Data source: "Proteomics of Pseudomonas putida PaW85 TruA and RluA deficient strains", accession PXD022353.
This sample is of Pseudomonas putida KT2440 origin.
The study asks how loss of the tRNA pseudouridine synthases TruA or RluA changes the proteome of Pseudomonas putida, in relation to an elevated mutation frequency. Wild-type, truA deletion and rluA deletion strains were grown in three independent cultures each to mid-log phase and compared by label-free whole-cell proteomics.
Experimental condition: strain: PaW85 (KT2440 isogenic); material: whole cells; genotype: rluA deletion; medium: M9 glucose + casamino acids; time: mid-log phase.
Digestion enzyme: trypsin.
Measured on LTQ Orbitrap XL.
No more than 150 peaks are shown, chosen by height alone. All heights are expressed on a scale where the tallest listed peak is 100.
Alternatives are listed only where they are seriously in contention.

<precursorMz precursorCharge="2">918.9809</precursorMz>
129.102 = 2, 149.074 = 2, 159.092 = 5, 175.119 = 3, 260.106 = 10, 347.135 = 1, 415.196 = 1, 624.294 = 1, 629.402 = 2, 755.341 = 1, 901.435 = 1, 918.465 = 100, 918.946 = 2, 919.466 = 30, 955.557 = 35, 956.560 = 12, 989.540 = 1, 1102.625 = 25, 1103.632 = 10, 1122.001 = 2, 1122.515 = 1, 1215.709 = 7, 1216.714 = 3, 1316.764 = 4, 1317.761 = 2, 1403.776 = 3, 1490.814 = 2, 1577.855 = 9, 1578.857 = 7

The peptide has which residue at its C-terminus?
That is arginine (R).

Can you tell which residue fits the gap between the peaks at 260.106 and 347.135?
The separation is 87.029, consistent with serine (S) at residue mass 87.032.

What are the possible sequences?
MQSSSTLFPVALLSAER (prob. 0.99)

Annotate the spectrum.
175.119: y1
260.106: b2
347.135: b3
955.557: y9
956.560: y9 M+1
1102.625: y10
1103.632: y10 M+1
1215.709: y11
1216.714: y11 M+1
1316.764: y12
1317.761: y12 M+1
1403.776: y13
1490.814: y14
1577.855: y15
1578.857: y15 M+1

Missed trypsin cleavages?
None were missed.

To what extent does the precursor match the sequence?
Theory gives m/z 918.9798; the error is then +1.1 ppm.